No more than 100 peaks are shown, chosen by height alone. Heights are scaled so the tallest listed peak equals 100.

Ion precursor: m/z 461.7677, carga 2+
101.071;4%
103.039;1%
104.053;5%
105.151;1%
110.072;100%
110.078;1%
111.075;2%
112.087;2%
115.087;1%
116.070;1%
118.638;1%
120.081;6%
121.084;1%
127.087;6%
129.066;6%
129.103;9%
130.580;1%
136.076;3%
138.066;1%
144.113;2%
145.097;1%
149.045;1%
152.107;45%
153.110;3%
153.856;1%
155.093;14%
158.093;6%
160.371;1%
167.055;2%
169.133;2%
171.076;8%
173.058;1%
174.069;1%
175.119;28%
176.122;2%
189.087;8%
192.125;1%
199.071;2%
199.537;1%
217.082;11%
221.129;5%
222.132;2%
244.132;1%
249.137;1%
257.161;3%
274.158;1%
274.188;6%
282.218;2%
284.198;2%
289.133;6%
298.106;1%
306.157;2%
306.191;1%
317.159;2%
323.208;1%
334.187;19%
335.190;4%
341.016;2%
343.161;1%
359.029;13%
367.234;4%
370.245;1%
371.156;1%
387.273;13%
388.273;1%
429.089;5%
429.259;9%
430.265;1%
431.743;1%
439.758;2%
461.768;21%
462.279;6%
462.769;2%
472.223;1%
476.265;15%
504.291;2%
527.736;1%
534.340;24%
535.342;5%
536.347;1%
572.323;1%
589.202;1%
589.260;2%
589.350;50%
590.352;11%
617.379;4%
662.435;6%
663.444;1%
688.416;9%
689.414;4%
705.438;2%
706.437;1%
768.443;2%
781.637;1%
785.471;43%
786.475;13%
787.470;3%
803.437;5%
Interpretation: HK[Crotonyl]LGLMR
Conf.: 99%
Other possibilities: none
Calculated monoisotopic mass: 921.5218 Da
Precursor mass error: -1.1 ppm
Bond coverage: 6 of 6
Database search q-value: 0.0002
Source protein: Uracil phosphoribosyltransferase (upp, P0A8F2)
Species: Escherichia coli
Observed mass: 921.521 Da
Peak assignments:
y1 175.119
y2 306.157
y4 476.265
y5 589.350
y6 785.471
b2 334.187
b4 504.291
b5 617.379
y1-NH3 158.093
y2-NH3 289.133
y5-NH3 572.323
y6-NH3 768.443
b2-NH3 317.159
b3-H2O 429.259
a2 306.191
precursor(2+) 461.768
internal-LGL 284.198
internal-K[Crotonyl]LG 367.234
immonium M 104.053
immonium H 110.072
immonium R-NH3 112.087
immonium H iso1 111.075
y1 iso1 176.122
b2 iso1 335.190
b3-H2O iso1 430.265
y5 iso1 590.352
y6 iso1 786.475

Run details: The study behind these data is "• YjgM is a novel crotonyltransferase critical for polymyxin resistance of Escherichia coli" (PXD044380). Sample source (organism): Escherichia coli. The sample: material: whole-cell protein; genotype: wild type; extract: crotonyl-lysine peptide enrichment. The protein sample was treated with trypsin for digestion. Acquisition details: instrument Q Exactive, fragmentation HCD.